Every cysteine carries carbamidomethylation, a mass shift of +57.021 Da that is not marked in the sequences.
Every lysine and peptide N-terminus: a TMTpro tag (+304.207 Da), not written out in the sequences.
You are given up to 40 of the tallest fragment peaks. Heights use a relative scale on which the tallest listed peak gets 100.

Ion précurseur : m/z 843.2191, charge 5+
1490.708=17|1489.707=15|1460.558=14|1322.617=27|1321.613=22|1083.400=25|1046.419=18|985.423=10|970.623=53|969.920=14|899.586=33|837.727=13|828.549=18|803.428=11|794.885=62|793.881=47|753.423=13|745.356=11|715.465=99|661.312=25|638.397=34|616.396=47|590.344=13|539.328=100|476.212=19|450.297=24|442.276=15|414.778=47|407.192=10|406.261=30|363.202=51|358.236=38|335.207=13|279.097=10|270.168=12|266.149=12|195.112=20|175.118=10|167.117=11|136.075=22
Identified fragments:
imm. Y	136.075
int(PP-CO)	167.117
y1	175.118
int(PP)	195.112
int(APP)	266.149
y5^2	270.168
int(APPP)	363.202
b1	406.261
int(PPPD)	407.192
y4	442.276
y5	539.328
b3	616.396
y6	638.397
y11^2	661.312
b4	715.465
y13^2	745.356
y7	753.423
y14^2	793.881
b5	828.549
b6	899.586
b7	970.623
y11	1321.613
y11 isotope	1322.617
y13	1489.707
y13 isotope	1490.708
Putative peptide: TPLVLAAPPPDSPPAEDVY(+79.97)DVPPPAPDLY(+79.97)DVPPGLR (prob. 0.65) or TPLVLAAPPPDS(+79.97)PPAEDVYDVPPPAPDLY(+79.97)DVPPGLR (prob. 0.25)
Protein: Breast cancer anti-estrogen resistance protein 1 (BCAR1, P56945) | Taxon: Homo sapiens

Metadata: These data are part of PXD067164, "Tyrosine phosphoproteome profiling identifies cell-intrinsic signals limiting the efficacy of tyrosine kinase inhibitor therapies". Biological source: Homo sapiens. Experimental condition: material: cultured cancer cells; medium: RPMI-1640 with 10% FBS; extract: phosphotyrosine peptide immunoprecipitation then Fe-NTA enrichment. The digestion used trypsin. The instrument was Orbitrap Exploris 480, and the fragmentation method was HCD.